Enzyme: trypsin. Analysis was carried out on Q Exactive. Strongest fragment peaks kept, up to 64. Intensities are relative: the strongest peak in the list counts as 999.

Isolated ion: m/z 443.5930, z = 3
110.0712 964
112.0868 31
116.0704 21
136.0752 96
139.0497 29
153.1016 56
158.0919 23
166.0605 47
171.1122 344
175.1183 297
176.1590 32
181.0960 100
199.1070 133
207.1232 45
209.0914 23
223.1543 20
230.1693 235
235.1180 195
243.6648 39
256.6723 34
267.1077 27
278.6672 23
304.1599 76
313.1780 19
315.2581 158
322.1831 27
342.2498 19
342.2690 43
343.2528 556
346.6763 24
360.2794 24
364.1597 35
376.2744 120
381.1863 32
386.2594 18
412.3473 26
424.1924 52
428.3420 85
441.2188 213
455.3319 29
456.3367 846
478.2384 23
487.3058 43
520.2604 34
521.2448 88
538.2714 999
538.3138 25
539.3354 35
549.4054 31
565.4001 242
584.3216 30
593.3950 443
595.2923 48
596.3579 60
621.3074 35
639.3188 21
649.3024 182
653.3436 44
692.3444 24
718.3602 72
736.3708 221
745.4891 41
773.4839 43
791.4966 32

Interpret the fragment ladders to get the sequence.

The precursor at m/z 443.5930, charge 3+, has a neutral mass of 1327.757 Da.

y series, read from the C-terminus, starting from water plus a proton (19.018):
y1 175.1183: +156.1005 = R
y2 304.1599: +129.0416 = E
y3 441.2188: +137.0589 = H
y4 538.2714: +97.0526 = P
y5 639.3188: +101.0474 = T
y6 736.3708: +97.0520 = P
Subtract the last y ion from the whole peptide (MH+): 592.39 = an unresolved gap

b series read N-terminus first; origin at a proton (1.007):
b1 343.2528: +342.2455 = L/I with the terminal +229.16
b2 456.3367: +113.0839 = L/I
b3 593.3950: +137.0583 = H
b5 791.4966: +198.1016 = a gap, perhaps P + T

The peptide comes out as (tmt)-ILHPTPHER, calculated mass 1327.756 Da. The steps do not tell L from I, so the letters chosen there are not shown by the ladders.

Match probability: 0.99
Marked peaks: 538.2714: y4, 110.0712: H immonium, 456.3367: b2, 343.2528: b1, 593.3950: b3, 171.1122: internal-PT-CO, 175.1183: y1, 565.4001: a3, 230.1693: intact tag, 736.3708: y6, 441.2188: y3, 235.1180: internal-HP, 315.2581: a1, 199.1070: internal-PT, 181.0960: internal-PT-H2O, 521.2448: y4-NH3, 428.3420: a2, 304.1599: y2, 718.3602: y6-H2O, 424.1924: y3-NH3, 207.1232: internal-HP-CO, 773.4839: b5-H2O, 364.1597: internal-PHE, 621.3074: y5-H2O, 520.2604: y4-H2O, 791.4966: b5, 112.0868: R-NH3 immonium, 267.1077: internal-HE, 158.0919: y1-NH3, 639.3188: y5